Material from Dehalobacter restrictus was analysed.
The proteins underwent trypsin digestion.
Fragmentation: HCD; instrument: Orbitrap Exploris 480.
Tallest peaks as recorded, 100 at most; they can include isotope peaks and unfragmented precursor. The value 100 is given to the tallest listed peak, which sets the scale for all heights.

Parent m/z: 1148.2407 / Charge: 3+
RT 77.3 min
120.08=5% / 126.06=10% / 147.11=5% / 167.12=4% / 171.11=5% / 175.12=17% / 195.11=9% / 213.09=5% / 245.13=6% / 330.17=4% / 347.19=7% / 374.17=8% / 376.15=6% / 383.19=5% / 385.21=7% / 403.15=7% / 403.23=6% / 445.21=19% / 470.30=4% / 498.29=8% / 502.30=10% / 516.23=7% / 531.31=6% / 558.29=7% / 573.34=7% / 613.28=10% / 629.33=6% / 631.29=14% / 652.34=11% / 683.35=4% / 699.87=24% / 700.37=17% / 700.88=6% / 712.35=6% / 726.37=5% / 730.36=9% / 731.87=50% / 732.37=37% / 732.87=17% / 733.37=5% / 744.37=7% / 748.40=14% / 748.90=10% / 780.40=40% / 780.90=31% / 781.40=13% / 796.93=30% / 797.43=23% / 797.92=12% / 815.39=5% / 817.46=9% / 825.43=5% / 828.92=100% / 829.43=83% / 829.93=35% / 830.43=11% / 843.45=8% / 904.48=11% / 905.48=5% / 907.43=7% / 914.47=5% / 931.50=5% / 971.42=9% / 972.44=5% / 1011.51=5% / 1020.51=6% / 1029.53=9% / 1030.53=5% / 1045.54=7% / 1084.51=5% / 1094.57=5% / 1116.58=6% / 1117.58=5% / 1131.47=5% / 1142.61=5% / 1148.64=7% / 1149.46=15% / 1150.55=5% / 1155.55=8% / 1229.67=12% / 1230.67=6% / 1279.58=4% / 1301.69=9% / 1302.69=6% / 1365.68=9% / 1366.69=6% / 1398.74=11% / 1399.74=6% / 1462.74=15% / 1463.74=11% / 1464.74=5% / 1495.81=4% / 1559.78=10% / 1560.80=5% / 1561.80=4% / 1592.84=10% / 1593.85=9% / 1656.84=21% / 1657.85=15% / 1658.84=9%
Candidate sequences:
1. VDSVTEVLWLDSEAIEPPPPIALGM[+15.9949]DSNYIR (98%)
Calculated mass: 3441.7014 Da
Mass error: -0.3 ppm
Matched intensity: 77%
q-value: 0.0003
Source protein: Chemotaxis protein CheW (GQ588_11655, A0A857DJZ3)
Location: 89-119
Taxon: Dehalobacter restrictus
Measured neutral mass: 3441.700 Da
Peak assignments:
167.12,internal-PP-CO
171.11,internal-LG
175.12,y1
195.11,internal-PP
330.17,internal-VTE
383.19,b4-H2O
403.15,internal-DSEA
502.30,internal-PPPPI
573.34,internal-PPPPIA
613.28,b6-H2O
631.29,b6
652.34,y5
683.35,y12 2+
699.87,y13-CH4SO 2+
700.37,y13-CH4SO 2+ M+1
700.88,y13-CH4SO 2+ M+2
712.35,b7-H2O
730.36,b7
731.87,y13 2+
732.37,y13 2+ M+1
732.87,y13 2+ M+2
733.37,y13 2+ M+3
748.40,y14-CH4SO 2+
748.90,y14-CH4SO 2+ M+1
780.40,y14 2+
780.90,y14 2+ M+1
781.40,y14 2+ M+2
796.93,y15-CH4SO 2+
797.43,y15-CH4SO 2+ M+1
797.92,y15-CH4SO 2+ M+2
825.43,b8-H2O
828.92,y15 2+
829.43,y15 2+ M+1
829.93,y15 2+ M+2
830.43,y15 2+ M+3
843.45,b8
907.43,y8-CH4SO
971.42,y8
1011.51,b9-H2O
1020.51,y9-CH4SO
1029.53,b9
1030.53,b9 M+1
1084.51,y9
1142.61,b10
1155.55,y10
1301.69,y12-CH4SO
1302.69,y12-CH4SO M+1
1365.68,y12
1366.69,y12 M+1
1398.74,y13-CH4SO
1399.74,y13-CH4SO M+1
1462.74,y13
1463.74,y13 M+1
1464.74,y13 M+2
1559.78,y14
1592.84,y15-CH4SO
1593.85,y15-CH4SO M+1
1656.84,y15
1657.85,y15 M+1
1658.84,y15 M+2